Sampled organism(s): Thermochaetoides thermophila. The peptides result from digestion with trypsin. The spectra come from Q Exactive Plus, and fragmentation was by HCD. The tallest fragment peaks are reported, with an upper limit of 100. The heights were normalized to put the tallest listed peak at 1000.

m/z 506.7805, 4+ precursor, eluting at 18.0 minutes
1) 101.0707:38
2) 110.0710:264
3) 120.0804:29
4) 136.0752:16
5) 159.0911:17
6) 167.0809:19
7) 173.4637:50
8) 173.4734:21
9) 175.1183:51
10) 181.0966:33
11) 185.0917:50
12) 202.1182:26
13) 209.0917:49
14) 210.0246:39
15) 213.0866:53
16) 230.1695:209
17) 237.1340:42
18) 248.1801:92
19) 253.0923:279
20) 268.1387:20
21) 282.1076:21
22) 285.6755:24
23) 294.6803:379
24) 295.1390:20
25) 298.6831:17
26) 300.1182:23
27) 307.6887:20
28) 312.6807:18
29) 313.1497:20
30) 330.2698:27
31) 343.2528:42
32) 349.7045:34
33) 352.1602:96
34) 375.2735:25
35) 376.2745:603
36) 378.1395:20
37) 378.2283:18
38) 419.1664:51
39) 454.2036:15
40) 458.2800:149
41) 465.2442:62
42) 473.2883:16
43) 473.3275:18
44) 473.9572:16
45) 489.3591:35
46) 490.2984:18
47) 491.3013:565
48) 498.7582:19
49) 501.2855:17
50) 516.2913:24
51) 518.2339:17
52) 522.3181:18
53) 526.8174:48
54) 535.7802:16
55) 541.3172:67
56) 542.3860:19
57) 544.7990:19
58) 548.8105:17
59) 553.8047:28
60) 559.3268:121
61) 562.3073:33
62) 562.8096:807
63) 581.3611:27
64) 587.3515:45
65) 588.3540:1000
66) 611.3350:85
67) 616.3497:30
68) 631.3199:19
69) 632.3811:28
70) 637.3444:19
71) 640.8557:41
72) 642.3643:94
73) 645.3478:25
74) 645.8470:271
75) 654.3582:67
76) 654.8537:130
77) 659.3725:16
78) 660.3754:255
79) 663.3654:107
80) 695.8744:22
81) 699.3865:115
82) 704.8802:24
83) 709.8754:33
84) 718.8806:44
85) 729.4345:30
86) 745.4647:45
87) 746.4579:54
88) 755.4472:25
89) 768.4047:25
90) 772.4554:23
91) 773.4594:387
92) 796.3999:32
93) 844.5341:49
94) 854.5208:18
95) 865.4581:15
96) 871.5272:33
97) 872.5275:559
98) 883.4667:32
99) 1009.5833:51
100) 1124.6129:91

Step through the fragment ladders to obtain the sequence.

The 4+ precursor at m/z 506.7805 corresponds to a neutral mass of 2023.093 Da.

y ladder, starting at 19.018 for water plus a proton, read from the C-terminus:
y1 376.2745: +357.2567 = K(+229.16)
y2 491.3013: +115.0268 = D
y3 588.3540: +97.0527 = P
The gap from the last y ion to the whole peptide (MH+) is 1435.75, which corresponds to a gap that this step does not resolve

For the b series, read from the N-terminus and start from a proton (1.007):
b1 343.2528: +342.2455 = L/I with the terminal +229.16
b2 458.2800: +115.0272 = D
b3 559.3268: +101.0468 = T
b4 660.3754: +101.0486 = T
b5 773.4594: +113.0840 = L/I
b6 872.5275: +99.0681 = V
b7 1009.5833: +137.0558 = H
b8 1124.6129: +115.0296 = D

Across the two ladders, b 1124.6129 to the complement of y 588.3540: 312.14 = a gap that this step does not resolve

Result: (tmt)-LDTTLVHD{312.14}PDK(tmt), incomplete where a mass is shown. I and L are not distinguished.

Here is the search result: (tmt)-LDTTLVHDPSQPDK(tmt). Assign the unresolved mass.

- PSQ: calculated 312.143, observed 312.14
Peptide mass: 2023.099 Da (calculated).

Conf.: 0.99
Peak annotations: y3 588.3540 | b8++ 562.8096 | y1 376.2745 | y2 491.3013 | b6 872.5275 | b5 773.4594 | y3++ 294.6803 | HD internal 253.0923 | b10-H2O++ 645.8470 | immonium H 110.0710 | b4 660.3754 | intact tag 230.1695 | b2 458.2800 | b10++ 654.8537 | b3 559.3268 | y4-NH3 699.3865 | VHD internal 352.1602 | b4-H2O 642.3643 | b8 1124.6129 | b9++ 611.3350 | b3-H2O 541.3172 | LVHD internal 465.2442 | DP internal 213.0866 | b7 1009.5833 | PS internal 185.0917 | a6 844.5341 | a5 745.4647 | b11++ 718.8806 | b1 343.2528 | VH internal 237.1340 | immonium Q 101.0707 | y4-H2O++ 349.7045 | b11-H2O++ 709.8754 | y6-NH3 883.4667 | a4 632.3811 | b8-H2O++ 553.8047 | b5-H2O 755.4472 | y3-H2O++ 285.6755 | DPS internal 300.1182 | DPS-H2O internal 282.1076 | PSQ-H2O internal 295.1390 | PSQ internal 313.1497 | PS-H2O internal 167.0809 | b6-H2O 854.5208 | y2-H2O 473.2883